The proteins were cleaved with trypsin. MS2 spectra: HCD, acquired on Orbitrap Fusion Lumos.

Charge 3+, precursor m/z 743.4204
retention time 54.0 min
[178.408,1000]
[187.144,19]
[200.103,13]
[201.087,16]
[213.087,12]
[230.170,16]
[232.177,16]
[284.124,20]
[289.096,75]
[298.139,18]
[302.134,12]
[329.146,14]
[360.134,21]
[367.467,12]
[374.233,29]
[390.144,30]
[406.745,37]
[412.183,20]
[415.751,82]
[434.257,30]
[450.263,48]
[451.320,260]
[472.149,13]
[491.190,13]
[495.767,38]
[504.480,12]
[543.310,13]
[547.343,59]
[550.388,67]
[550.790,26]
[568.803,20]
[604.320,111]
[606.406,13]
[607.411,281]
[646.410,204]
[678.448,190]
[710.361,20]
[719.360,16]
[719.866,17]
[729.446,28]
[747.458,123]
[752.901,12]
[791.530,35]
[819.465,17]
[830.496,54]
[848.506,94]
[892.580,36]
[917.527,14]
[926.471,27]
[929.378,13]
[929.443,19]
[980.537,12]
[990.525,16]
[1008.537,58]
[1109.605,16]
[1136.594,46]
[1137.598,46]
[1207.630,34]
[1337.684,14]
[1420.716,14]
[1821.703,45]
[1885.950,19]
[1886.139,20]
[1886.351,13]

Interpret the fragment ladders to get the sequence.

Precursor: m/z 743.4204; charge: 3+; neutral mass: 2227.239 Da.

y series, read from the C-terminus, starting from water plus a proton (19.018):
y1 451.320: +432.302 = K(+304.21)
y2 550.388: +99.068 = V
y3 607.411: +57.023 = G
y4 678.448: +71.037 = A
y5 791.530: +113.082 = L/I
y6 892.580: +101.050 = T
Interval from the last y ion to the full peptide (MH+): 1335.67 = unidentified residues

b ladder as read from the N-terminus, with a proton (1.007) as the base:
b1 434.257: +433.250 = E with the terminal +304.21
b2 547.343: +113.086 = L/I
b3 646.410: +99.067 = V
b4 747.458: +101.048 = T
b5 848.506: +101.048 = T
b6 1008.537: +160.031 = C(+57.02)
b7 1136.594: +128.057 = Q
b8 1207.630: +71.036 = A

The complement of y 892.580 lies 129.04 from b 1207.630: E

Result: (+304.21)-ELVTTC(+57.02)QAETLAGVK(+304.21), 2227.238 Da (calculated). The mass differences alone cannot distinguish L from I.

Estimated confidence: near certain
What each peak is: 607.411 y3, 451.320 y1, 646.410 b3, 678.448 y4, 747.458 b4, 848.506 b5, 289.096 C(+57.02)Q internal, 550.388 y2, 547.343 b2, 1008.537 b6, 830.496 b5-H2O, 1137.598 b7 iso1, 1136.594 b7, 892.580 y6, 791.530 y5, 1207.630 b8, 434.257 b1, 390.144 TC(+57.02)Q internal, 729.446 b4-H2O, 360.134 C(+57.02)QA internal, 284.124 AET-H2O internal, 990.525 b6-H2O, 201.087 AE internal, 329.146 QAE internal, 200.103 QA internal, 491.190 TTC(+57.02)Q internal, 302.134 AET internal, 980.537 a6